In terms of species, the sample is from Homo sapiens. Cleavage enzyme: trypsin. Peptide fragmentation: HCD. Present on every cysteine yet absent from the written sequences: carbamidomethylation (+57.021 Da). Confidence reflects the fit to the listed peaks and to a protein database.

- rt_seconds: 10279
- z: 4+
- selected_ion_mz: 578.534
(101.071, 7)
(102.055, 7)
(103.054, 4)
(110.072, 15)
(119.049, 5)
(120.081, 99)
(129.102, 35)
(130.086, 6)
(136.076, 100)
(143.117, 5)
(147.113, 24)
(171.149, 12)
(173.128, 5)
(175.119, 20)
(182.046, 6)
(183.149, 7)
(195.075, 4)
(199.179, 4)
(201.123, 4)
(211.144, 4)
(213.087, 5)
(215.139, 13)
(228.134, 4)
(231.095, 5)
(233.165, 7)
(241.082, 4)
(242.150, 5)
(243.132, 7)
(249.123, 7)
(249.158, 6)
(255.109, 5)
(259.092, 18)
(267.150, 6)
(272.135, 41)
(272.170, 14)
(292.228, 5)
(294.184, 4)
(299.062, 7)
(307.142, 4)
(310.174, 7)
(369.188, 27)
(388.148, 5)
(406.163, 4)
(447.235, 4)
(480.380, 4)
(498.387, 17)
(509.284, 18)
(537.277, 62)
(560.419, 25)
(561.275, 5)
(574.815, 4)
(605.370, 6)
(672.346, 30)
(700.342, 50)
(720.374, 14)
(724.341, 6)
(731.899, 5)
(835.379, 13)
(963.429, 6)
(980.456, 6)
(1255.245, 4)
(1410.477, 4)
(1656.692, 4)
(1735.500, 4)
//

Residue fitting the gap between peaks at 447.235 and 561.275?
The interval measures 114.040 and matches asparagine (N), residue mass 114.043.

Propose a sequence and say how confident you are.
RDPPAYIEEFLQQYNHYK - 0.99

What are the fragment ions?
101.071 (Imm-Q), 102.055 (Imm-E), 110.072 (Imm-H), 120.081 (Imm-F), 129.102 (y1-H2O), 130.086 (y1-NH3), 136.076 (Imm-Y), 147.113 (y1), 213.087 (internal DP), 215.139 (internal IE-CO), 231.095 (internal EE-CO), 241.082 (internal EE-H2O), 242.150 (internal LQ), 243.132 (internal IE), 255.109 (b2-NH3), 259.092 (internal EE), 272.135 (b2), 310.174 (y2), 369.188 (b3), 388.148 (internal EEF-H2O), 406.163 (internal EEF), 447.235 (y3), 509.284 (a5), 537.277 (b5), 561.275 (y4), 672.346 (a6), 700.342 (b6), 724.341 (y5), 835.379 (y6-NH3), 963.429 (y7-NH3), 980.456 (y7)

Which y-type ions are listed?
y1, y2, y3, y4, y5 and y7.

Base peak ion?
At m/z 136.076: Imm-Y, corresponding to the immonium ion of tyrosine.

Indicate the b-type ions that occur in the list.
b2, b3, b5 and b6.